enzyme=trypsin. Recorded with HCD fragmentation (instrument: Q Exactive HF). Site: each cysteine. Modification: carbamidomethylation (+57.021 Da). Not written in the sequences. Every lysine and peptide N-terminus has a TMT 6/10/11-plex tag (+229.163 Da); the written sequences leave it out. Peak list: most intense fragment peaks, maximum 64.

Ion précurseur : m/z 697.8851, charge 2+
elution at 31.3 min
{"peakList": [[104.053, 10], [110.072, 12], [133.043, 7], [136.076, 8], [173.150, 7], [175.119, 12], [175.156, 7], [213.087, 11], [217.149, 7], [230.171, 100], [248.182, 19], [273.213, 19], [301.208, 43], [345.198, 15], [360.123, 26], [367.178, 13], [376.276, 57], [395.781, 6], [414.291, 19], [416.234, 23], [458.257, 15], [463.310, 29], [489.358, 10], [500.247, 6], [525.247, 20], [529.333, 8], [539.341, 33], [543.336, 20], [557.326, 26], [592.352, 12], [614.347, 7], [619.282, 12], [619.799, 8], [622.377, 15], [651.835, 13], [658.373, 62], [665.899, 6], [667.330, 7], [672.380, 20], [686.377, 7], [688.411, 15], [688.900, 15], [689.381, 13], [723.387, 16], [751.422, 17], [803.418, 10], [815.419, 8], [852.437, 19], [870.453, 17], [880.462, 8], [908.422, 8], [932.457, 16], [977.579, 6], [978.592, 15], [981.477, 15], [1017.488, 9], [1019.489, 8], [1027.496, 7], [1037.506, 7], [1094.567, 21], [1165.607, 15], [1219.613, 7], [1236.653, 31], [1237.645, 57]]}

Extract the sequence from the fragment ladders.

Neutral mass 1393.756 Da (precursor m/z 697.8851, 2+).

y series, read from the C-terminus, beginning at water plus a proton (19.018):
y1 376.276: +357.258 = K(+229.16)
y2 463.310: +87.034 = S
y3 592.352: +129.042 = E
y4 723.387: +131.035 = M
y5 852.437: +129.050 = E
y6 981.477: +129.040 = E
y7 1094.567: +113.090 = L/I
Subtracting the last y ion from MH+: 300.20 = A with the terminal +229.16

From the N-terminus, the b series, with one proton (1.007) as its origin:
b1 301.208: +300.201 = A with the terminal +229.16
b2 414.291: +113.083 = L/I
b3 543.336: +129.045 = E
b4 672.380: +129.044 = E
b5 803.418: +131.038 = M
b6 932.457: +129.039 = E
b7 1019.489: +87.032 = S
From: last b ion; to: whole peptide (MH+ - H2O); difference: 357.26 = K(+229.16)

Peptide matched to the spectrum: ALEEMESK, computed mass 1393.753 Da. The steps do not tell L from I, so the letters chosen there are not shown by the ladders.

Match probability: 0.99
Fragment ions: 376.276 [y1], 463.310 [y2], 592.352 [y3], 723.387 [y4], 852.437 [y5], 981.477 [y6], 1094.567 [y7], 301.208 [b1], 414.291 [b2], 543.336 [b3], 672.380 [b4], 803.418 [b5], 932.457 [b6], 1019.489 [b7], 273.213 [a1], 689.381 [parent-NH3++], 104.053 [immonium M], 230.171 [intact tag]
Probably mixed in: NNVTPDM[+15.9949]MEEM[+15.9949]YK, 3+, precursor 698.00. Ions: 458.257 [b2], 539.341 [y2], 557.326 [b3], 658.373 [b4], 686.377 [y3], 815.419 [y4], 870.453 [b6], 1017.488 [b7]